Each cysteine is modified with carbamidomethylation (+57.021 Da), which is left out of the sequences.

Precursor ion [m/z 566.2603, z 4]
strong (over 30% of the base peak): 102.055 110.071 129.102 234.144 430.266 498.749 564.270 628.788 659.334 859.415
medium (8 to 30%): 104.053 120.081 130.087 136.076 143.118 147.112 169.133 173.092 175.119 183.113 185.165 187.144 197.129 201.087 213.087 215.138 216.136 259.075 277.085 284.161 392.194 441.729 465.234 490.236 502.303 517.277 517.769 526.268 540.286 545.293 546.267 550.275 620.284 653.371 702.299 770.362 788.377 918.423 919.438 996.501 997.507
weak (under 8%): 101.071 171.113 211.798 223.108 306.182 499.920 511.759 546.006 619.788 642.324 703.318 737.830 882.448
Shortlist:
1. KAVSMHEVNMEM[Oxidation]AENDPVSK | high, 95%
Mods: oxidation on M12
Formula: C92H152N26O34S3
Calculated monoisotopic mass: 2261.0126 Da
Precursor error: -0.2 ppm
Matched intensity: 74%
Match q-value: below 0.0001
Residues the ladder does not order: K1-M5, H6-E7, P17-V18
Peak annotations: 147.112 y1 | 234.144 y2 | 430.266 y4 | 545.293 y5 | 659.334 y6 | 788.377 y7 | 859.415 y8 | 517.277 b5 | 392.194 b7(2+) | 882.448 b8 | 441.729 b8(2+) | 996.501 b9 | 498.749 b9(2+) | 564.270 b10(2+) | 628.788 b11(2+) | 737.830 b13(2+) | 129.102 y1-H2O | 130.087 y1-NH3 | 216.136 y2-H2O | 770.362 y7-H2O | 183.113 b2-NH3 | 490.236 b9-NH3(2+) | 619.788 b11-H2O(2+) | 143.118 int. AV-CO | 169.133 int. PV-CO | 171.113 int. AV | 173.092 int. AE-CO | 197.129 int. PV | 201.087 int. AE | 213.087 int. DP | 259.075 int. EM[Oxidation]-H2O | 277.085 int. EM[Oxidation] | 284.161 int. PVS | 102.055 imm E | 104.053 imm M | 110.071 imm H | 620.284 b11-H2O(2+) iso1 | 997.507 b9 iso1

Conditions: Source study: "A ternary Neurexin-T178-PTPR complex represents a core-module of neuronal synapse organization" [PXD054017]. The study covers Mus musculus and Rattus norvegicus. The sample: material: brain membrane fraction; treatment: none (input membranes); method: Q Exactive HF-X, HCD top25. Peptides were generated by digestion with trypsin. The technique used to fragment the peptides was HCD.